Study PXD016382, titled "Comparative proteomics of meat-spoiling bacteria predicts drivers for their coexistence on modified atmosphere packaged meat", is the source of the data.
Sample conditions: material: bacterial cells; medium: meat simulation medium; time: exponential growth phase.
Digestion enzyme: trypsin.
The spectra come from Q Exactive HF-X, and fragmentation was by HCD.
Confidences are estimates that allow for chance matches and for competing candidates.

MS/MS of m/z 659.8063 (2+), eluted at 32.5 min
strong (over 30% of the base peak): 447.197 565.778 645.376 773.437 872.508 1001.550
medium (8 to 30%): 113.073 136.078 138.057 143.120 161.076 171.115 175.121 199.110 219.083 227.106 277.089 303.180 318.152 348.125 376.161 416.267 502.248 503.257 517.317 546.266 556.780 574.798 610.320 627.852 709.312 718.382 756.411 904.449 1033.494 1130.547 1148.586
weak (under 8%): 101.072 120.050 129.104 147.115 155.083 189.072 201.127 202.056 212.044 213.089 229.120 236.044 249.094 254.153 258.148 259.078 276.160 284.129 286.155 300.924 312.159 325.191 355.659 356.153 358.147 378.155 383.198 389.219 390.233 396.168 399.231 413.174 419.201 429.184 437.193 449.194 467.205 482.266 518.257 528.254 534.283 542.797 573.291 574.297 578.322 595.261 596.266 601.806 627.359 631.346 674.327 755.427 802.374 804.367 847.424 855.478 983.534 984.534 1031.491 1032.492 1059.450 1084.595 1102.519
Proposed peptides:
  GMPEGESELGGQK, probability 90%
Calculated monoisotopic mass: 1317.5871 Da
Mass error: +8.3 ppm
Explained intensity: 20%
Cleavages seen: 8 of 12
Observed mass: 1317.598 Da
Stretches of unproven order: G1-M2, E8-L9, G10-Q12
Assignments: 147.115 -> y1; 389.219 -> y4; 631.346 -> y6; 718.382 -> y7; 847.424 -> y8; 904.449 -> y9; 1033.494 -> y10; 1130.547 -> y11; 565.778 -> y11++; 189.072 -> b2; 129.104 -> y1-H2O; 258.148 -> y2-NH3; 161.076 -> a2; 101.072 -> imm. Q
Probably co-isolated: VAM(ox)EVQQTLQR, 2+, precursor 659.85. Ions: 171.115 -> b2; 175.121 -> y1; 303.180 -> y2; 318.152 -> b3; 416.267 -> y3; 447.197 -> b4; 517.317 -> y4; 546.266 -> b5; 645.376 -> y5; 674.327 -> b6; 773.437 -> y6; 872.508 -> y7; 1001.550 -> y8; 1148.586 -> y9